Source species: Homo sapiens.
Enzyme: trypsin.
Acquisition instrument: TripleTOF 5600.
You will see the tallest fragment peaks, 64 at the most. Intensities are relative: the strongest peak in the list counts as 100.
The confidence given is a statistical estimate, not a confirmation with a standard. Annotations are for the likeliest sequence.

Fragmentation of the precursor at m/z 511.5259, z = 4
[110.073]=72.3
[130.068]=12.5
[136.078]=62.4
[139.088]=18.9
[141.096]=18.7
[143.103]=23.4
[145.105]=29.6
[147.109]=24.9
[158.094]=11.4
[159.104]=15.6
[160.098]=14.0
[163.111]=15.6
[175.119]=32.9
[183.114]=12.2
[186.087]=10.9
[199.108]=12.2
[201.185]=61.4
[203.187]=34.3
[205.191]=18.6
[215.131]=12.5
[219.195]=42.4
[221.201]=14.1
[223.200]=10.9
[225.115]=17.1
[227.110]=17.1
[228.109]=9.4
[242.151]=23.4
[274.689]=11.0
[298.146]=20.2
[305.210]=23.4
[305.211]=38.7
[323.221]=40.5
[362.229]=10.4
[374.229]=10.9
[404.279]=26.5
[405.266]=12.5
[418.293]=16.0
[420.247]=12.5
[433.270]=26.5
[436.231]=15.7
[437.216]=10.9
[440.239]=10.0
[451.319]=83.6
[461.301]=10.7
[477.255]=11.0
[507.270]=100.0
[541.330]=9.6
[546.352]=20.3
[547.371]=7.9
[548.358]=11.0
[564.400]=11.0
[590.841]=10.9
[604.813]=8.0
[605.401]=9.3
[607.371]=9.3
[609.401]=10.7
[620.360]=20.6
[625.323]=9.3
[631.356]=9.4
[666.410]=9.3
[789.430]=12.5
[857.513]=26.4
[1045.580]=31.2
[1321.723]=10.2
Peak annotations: 175.119 y1 +R, 436.231 y3 +NF, 507.270 y4 +A, 620.360 y5 +L, 323.221 b3 2+ +[+304.2054]-ALR, 857.513 b5 +PD, 1045.580 b7 +MG, 604.813 b8 2+ +Y, 158.094 y1-NH3, 136.078 imm. Y, 305.211 intact tag
Ranking: {"[+304.2054]-ALRPDMGYNTLANFR": "99%"}
Modified residues: an iTRAQ 8-plex tag on the N-terminus
Chemical formula: C83[13C]7H143N26[15N]O25S
Precursor error: +3.5 ppm
Share of listed intensity explained: 28%
Cleavages seen: 8 of 14
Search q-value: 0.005
Species: Homo sapiens
Order not shown by the fragments: A1-R3, P4-D5, M6-G7, N9-T10, N13-F14